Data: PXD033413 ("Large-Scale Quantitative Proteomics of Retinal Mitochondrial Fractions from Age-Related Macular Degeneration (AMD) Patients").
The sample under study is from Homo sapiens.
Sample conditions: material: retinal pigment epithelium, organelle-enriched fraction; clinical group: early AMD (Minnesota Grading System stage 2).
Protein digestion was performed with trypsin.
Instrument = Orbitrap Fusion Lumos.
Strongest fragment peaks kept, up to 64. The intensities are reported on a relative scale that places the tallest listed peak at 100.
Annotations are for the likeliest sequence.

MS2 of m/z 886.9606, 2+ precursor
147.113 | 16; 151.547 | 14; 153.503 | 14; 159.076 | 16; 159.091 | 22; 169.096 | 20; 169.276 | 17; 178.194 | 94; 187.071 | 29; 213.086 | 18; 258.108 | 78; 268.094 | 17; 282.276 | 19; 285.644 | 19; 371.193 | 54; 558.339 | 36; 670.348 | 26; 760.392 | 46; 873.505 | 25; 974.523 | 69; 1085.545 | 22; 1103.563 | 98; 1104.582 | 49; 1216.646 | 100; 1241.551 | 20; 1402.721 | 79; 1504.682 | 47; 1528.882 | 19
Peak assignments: [(147.113, "y1 +K"), (558.339, "y5"), (760.392, "y7 +SD"), (974.523, "y9 +TL"), (1103.563, "y10 +E"), (1216.646, "y11 +L"), (1402.721, "y12 +W"), (187.071, "b2 +DA"), (258.108, "b3 +A"), (371.193, "b4 +L"), (670.348, "b6 +WL"), (1085.545, "y10-H2O"), (159.076, "a2"), (169.096, "int(PA)"), (159.091, "imm(W)")]
First choice: DAALWLETLSDSRPAK
Confidence: 99%
Lower-ranked matches: none
Mods: none | Precursor mass error: -2.2 ppm | Backbone bonds with an ion: 9 of 15 | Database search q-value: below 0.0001 | Source protein: Phospholipid-transporting ATPase VB (ATP10B, O94823) | Position in protein: 556-571 | Protein's organism: Homo sapiens | Measured neutral mass: 1771.907 Da | Order taken from the database: D1-A2, T8-L9, S10-D11, S12-A15